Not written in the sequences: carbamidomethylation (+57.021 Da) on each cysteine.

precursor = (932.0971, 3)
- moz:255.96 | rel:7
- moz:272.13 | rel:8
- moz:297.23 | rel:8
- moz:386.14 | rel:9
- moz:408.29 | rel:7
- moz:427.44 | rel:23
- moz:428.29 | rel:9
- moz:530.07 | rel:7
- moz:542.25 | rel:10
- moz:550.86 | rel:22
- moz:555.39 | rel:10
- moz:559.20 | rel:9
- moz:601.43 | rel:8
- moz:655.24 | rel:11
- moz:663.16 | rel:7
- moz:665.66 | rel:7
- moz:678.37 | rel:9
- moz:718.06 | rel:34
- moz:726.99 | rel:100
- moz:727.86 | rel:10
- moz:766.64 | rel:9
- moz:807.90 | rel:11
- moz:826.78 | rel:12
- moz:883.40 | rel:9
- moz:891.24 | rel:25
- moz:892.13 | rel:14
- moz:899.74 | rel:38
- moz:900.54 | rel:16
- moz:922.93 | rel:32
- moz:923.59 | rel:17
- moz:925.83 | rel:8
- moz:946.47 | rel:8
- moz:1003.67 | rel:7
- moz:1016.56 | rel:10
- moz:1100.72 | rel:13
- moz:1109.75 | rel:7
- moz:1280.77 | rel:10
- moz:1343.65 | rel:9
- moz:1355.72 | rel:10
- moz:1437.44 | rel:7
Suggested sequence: MTQSEPAKPGDEAPPGTPGTGENLCPR (0.90)
Mods: only the fixed ones; Error: -0.1 ppm; Explained intensity: 43%; Order taken from the database: M1-E5, P6-D11, E12-A13, P15-G16, P18-G19, T20-C25, P26-R27
Explained peaks: y2 at 272.13, y8 at 946.47, y10^2+ at 550.86, y11^2+ at 601.43, y13 at 1355.72, y13^2+ at 678.37, y14^2+ at 726.99, y16^2+ at 826.78, y22^2+ at 1109.75, y14-H2O^2+ at 718.06, y20-H2O^2+ at 1016.56, b5-H2O at 559.20, y22-H2O^2+ or y10 at 1100.72

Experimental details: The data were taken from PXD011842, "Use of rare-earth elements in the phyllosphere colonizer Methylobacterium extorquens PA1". Derived from Methylorubrum extorquens PA1. The sample: strain: PA1; material: bacterial cells; setting: in planta (Arabidopsis thaliana phyllosphere). Proteolysis was carried out with trypsin. Recorded with HCD fragmentation (instrument: Orbitrap Fusion). Fragment m/z values are accurate only to about 0.5.